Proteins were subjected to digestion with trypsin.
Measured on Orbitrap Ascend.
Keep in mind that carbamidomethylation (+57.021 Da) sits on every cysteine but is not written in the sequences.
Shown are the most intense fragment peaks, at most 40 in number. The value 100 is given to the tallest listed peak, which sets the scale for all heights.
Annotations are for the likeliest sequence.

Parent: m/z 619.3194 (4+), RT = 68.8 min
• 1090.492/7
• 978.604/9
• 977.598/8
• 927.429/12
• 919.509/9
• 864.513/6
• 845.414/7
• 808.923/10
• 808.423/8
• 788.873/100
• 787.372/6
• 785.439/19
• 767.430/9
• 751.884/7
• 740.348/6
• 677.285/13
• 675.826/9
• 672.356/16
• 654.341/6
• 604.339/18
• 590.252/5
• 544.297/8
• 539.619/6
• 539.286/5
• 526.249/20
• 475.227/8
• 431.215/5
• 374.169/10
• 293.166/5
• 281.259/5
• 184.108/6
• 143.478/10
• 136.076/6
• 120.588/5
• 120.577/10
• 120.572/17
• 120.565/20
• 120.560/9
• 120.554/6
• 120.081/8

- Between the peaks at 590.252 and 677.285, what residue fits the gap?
  A gap of 87.033 fits serine (S), residue mass 87.032.

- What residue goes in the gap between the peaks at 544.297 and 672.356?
  gap=128.059; residue=glutamine (Q); residue mass=128.059

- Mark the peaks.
  m/z 788.873: y13(2+)
m/z 526.249: y13(3+)
m/z 785.439: b7
m/z 672.356: b6
m/z 677.285: y6
m/z 927.429: y8
m/z 374.169: internal PEF
m/z 675.826: y11(2+)
m/z 767.430: b7-H2O
m/z 475.227: y4
m/z 120.081: imm(F)
m/z 544.297: b5
m/z 1090.492: y9
m/z 845.414: y14(2+)
m/z 654.341: b6-H2O
m/z 136.076: imm(Y)
m/z 740.348: y12(2+)
m/z 787.372: internal PEFLYH
m/z 590.252: y5
m/z 431.215: b4

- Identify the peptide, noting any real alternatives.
  * TDTIIQLLPEFLYHLSN[Deamidated]GNER, near certain, 98%

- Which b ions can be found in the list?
  b4, b5, b6 and b7.